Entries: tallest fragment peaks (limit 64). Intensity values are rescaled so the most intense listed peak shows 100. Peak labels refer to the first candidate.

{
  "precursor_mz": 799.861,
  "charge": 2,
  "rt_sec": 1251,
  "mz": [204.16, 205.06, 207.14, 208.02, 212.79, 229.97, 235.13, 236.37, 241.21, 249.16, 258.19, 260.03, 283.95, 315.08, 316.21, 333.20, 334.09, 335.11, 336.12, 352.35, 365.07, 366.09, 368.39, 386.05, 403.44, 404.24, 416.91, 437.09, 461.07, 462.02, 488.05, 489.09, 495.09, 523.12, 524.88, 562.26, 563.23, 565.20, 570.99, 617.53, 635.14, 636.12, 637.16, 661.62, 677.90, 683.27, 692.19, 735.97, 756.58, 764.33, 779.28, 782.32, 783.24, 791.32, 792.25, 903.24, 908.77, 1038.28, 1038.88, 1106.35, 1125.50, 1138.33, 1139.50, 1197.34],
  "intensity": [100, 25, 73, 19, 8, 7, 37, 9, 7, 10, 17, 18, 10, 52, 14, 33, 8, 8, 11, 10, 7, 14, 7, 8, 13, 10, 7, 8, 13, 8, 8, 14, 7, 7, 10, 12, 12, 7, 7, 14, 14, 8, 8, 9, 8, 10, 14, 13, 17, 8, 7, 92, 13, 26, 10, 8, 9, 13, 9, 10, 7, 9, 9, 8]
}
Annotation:
204.16 y2+ +GK
333.20 y3+ +E
404.24 y4+ +A
562.26 y6+ +TG
617.53 y11++
756.58 y13++ +FM
235.13 b2+ +SF
366.09 b3+ +M
779.28 b6+ +QER
1138.33 b9+ +EET
207.14 a2+
Rank 1: SFMQEREETGAEGK
Probability: 99%
Also possible: n/a
Formula: C65H103N19O26S | Theoretical neutral mass: 1597.7042 Da | Matched intensity: 32% | Backbone bonds with an ion: 9 of 13 | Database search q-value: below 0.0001 | Protein: Sulfite reductase [NADPH] flavoprotein alpha-component (cysJ, O32214) | Location: 475-488 | Organism: Bacillus subtilis | Precursor neutral mass: 1597.707 Da | Order taken from the database: Q4-R6, G13-K14

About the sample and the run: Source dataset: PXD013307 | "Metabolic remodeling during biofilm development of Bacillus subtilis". The sample is from Bacillus subtilis subsp. subtilis NCIB 3610 = ATCC 6051 = DSM 10. Recorded for this sample: strain: NCIB 3610; material: pellicle biofilm cells; time: 32 h. Protease for the digest: trypsin. The fragmentation method was HCD. Fragment tolerance: 0.5 m/z.